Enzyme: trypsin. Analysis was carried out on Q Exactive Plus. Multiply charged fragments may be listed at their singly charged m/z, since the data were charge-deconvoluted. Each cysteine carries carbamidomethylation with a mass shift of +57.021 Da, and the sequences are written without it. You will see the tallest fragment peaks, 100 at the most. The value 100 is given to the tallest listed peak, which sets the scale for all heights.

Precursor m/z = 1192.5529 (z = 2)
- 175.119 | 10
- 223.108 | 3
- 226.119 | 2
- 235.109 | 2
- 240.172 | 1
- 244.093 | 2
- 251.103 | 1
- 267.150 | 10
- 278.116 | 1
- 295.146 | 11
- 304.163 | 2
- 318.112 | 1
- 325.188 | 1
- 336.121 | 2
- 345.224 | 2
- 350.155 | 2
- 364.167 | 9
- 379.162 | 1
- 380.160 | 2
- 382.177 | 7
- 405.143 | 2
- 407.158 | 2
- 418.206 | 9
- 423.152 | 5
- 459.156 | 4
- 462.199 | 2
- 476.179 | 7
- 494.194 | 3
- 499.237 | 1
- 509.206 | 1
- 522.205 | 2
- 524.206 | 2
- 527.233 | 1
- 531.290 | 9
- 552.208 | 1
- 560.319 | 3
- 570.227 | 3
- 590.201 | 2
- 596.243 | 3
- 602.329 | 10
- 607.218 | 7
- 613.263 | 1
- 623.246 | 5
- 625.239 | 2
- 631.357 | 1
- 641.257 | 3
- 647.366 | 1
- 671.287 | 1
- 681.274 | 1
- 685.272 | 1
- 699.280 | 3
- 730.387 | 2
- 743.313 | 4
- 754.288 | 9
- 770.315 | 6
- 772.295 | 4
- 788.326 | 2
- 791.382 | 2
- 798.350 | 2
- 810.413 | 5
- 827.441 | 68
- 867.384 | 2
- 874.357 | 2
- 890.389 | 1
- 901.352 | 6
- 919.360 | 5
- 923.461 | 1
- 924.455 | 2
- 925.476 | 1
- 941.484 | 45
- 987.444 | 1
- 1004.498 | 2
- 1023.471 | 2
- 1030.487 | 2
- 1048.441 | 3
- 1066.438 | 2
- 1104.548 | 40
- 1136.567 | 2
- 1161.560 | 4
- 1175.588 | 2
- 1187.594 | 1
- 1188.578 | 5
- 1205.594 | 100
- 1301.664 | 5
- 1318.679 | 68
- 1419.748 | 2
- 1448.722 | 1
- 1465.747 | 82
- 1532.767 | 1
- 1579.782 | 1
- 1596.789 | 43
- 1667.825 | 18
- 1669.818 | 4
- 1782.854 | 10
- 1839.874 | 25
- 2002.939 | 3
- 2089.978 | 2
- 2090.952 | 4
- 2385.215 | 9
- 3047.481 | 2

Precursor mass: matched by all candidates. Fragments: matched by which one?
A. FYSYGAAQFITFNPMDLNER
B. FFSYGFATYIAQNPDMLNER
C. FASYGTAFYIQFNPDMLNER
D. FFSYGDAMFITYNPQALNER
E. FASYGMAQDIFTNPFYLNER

Selected: D, FFSYGDAMFITYNPQALNER.

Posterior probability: 0.99
Labelled peaks: 175.119 y1, 304.163 y2, 418.206 y3, 531.290 y4, 602.329 y5, 730.387 y6, 827.441 y7, 941.484 y8, 1104.548 y9, 1205.594 y10, 1318.679 y11, 1465.747 y12, 1596.789 y13, 1667.825 y14, 1782.854 y15, 1839.874 y16, 2002.939 y17, 2089.978 y18, 295.146 b2, 382.177 b3, 788.326 b7, 919.360 b8, 1066.438 b9, 810.413 y7-NH3, 924.455 y8-NH3, 1187.594 y10-H2O, 1188.578 y10-NH3, 1301.664 y11-NH3, 1448.722 y12-NH3, 364.167 b3-H2O, 527.233 b4-H2O, 699.280 b6-H2O, 770.315 b7-H2O, 901.352 b8-H2O, 267.150 a2, 223.108 int(SY-CO), 226.119 int(PQ), 235.109 int(FS), 244.093 int(NE), 251.103 int(SY), 278.116 int(YN), 318.112 int(DAM), 336.121 int(YGD), 350.155 int(AMF), 379.162 int(TYN), 407.158 int(YGDA), 423.152 int(SYGD)